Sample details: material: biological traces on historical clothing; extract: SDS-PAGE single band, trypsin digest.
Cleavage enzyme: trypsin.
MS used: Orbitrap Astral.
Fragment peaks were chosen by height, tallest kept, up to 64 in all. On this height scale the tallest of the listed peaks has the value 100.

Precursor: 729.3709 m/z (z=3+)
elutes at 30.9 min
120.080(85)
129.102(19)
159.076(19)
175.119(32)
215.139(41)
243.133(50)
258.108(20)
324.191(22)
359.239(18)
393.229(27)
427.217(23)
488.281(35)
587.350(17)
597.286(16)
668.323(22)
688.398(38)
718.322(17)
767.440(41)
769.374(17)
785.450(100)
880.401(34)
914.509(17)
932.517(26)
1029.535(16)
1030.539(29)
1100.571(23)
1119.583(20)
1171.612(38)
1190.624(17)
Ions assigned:
175.12 → y1 +R
359.24 → y3 +AL
488.28 → y4 +E
587.35 → y5 +V
688.40 → y6 +T
785.45 → y7 +P
393.23 → y7(2+)
932.52 → y8 +F
1029.54 → y9 +D(-h2o)
1100.57 → y10 +A
1171.61 → y11 +A
243.13 → b2 +EL
767.44 → y7-H2O
914.51 → y8-H2O
324.19 → b3-H2O
597.29 → b6-H2O
668.32 → b7-H2O
769.37 → b8-H2O
215.14 → a2
159.08 → int. GT
427.22 → int. PTVE
120.08 → imm F
Top candidate: ELVGTDATEVAAD(-h2o)FPTVEALR, probability 85%; alternatively something unlisted, probability 15%
Modifications: dehydration on D13
Molecular formula: C96H152N24O34
Calculated mass: 2185.0903 Da
Precursor error: +0.3 ppm